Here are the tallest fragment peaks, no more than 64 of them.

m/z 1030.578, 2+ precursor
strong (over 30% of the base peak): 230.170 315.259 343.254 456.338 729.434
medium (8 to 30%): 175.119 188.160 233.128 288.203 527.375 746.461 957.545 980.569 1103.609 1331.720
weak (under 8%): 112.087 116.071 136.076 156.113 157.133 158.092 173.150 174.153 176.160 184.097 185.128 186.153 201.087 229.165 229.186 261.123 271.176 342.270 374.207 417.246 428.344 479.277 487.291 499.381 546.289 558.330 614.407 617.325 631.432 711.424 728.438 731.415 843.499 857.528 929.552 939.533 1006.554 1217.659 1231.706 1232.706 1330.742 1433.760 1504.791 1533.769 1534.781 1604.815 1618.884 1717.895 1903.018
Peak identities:
y1+ 175.119
y2+ 288.203
y3+ 417.246
y4+ 546.289
y5+ 617.325
y7+ 843.499
y8+ 1006.554
y9+ 1103.609
y10+ 1331.720
y12+ 1533.769
y13+ 1604.815
y14+ 1717.895
b1+ 343.254
b2+ 456.338
b3+ 527.375
b4+ 614.407
b5+ 729.434
b6+ 957.545
b8+ 1217.659
b9+ 1330.742
y1-NH3+ 158.092
y2-NH3+ 271.176
b5-H2O+ 711.424
b6-H2O+ 939.533
a1+ 315.259
a2+ 428.344
a3+ 499.381
a6+ 929.552
internal LA-CO 157.133
internal LA 185.128
internal AE 201.087
internal PY-CO 233.128
internal PY 261.123
internal PYI 374.207
internal PYIL 487.291
internal PYILA 558.330
immonium R-NH3 112.087
immonium Y 136.076
intact tag 230.170
y12+ M+1 1534.781
Ranking:
- [+229.1629]-ILASDK[+100.0160]PYILAEELR [0.90]
Modifications: a TMT 6/10/11-plex tag on the N-terminus and succinylation on K6; Molecular formula: C91[13C]4H155N20[15N]O29; Theoretical neutral mass: 2059.1404 Da; Cleavages seen: 14 of 14; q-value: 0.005; Species: Mus musculus; Observed mass: 2059.141 Da; Residues whose order the peaks leave open: none

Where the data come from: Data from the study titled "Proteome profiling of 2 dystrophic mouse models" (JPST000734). Sample origin: Mus musculus. Recorded for this sample: strain: C57BL/6 background; material: tibialis anterior muscle; health: mixed: healthy and Duchenne muscular dystrophy models; time: 16 weeks of age; multiplexed genotypes: wild type, mdx, mdx52 (3 mice each); fraction: IEF fraction 17. Digest: trypsin. Precursors were fragmented using HCD; instrument: Q Exactive.